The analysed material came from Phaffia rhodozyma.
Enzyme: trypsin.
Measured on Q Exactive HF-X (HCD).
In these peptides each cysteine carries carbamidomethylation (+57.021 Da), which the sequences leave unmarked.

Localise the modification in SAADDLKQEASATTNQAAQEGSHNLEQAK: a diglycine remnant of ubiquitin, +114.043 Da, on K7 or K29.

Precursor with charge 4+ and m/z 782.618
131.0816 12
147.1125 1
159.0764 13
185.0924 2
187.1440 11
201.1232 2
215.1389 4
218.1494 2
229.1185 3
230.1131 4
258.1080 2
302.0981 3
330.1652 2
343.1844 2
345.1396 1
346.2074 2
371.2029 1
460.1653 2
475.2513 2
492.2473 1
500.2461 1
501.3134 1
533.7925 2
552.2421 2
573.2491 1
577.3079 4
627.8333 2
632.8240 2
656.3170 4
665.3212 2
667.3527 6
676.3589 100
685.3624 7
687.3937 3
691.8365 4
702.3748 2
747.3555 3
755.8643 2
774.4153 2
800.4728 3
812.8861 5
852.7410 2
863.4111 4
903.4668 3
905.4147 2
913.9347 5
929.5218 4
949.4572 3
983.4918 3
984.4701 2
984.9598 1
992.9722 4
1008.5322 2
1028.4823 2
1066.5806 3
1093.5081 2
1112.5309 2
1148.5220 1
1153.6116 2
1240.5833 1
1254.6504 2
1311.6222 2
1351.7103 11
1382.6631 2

For y13^2 at 691.8365, y16^2 at 863.4111 and y17^2 at 913.9347, K7 gives a match and placement on K29 gives none. The site is K7, and the peptide is written SAADDLK[GG]QEASATTNQAAQEGSHNLEQAK.

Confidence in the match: 0.99
What each peak is: a2 = 131.0816, y1 = 147.1125, b2 = 159.0764, y2-NH3 = 201.1232, y2 = 218.1494, b3 = 230.1131, internal AAD = 258.1080, internal ADD = 302.0981, b4 = 345.1396, y3 = 346.2074, b5 = 460.1653, y4 = 475.2513, y9^2 = 492.2473, internal K[GG]QE = 500.2461, b6 = 573.2491, y12^2 = 656.3170, y13^2 = 691.8365, y6 = 702.3748, y14-NH3^2 = 747.3555, y14^2 = 755.8643, y15^2 = 812.8861, y16^2 = 863.4111, y17-NH3^2 = 905.4147, y17^2 = 913.9347, y18^2 = 949.4572, y9 = 983.4918, y19^2 = 992.9722, y20^2 = 1028.4823, y10 = 1112.5309, y22-NH3^2 = 1148.5220, y11 = 1240.5833, y12 = 1311.6222, y13 = 1382.6631
Likely co-fragmented peptide: TIPTSHEIWIAAAR (2+), giving b2 = 215.1389, y5 = 501.3134, y6 = 687.3937, y7 = 800.4728, y8 = 929.5218, y9 = 1066.5806, y10 = 1153.6116, y11 = 1254.6504, y12 = 1351.7103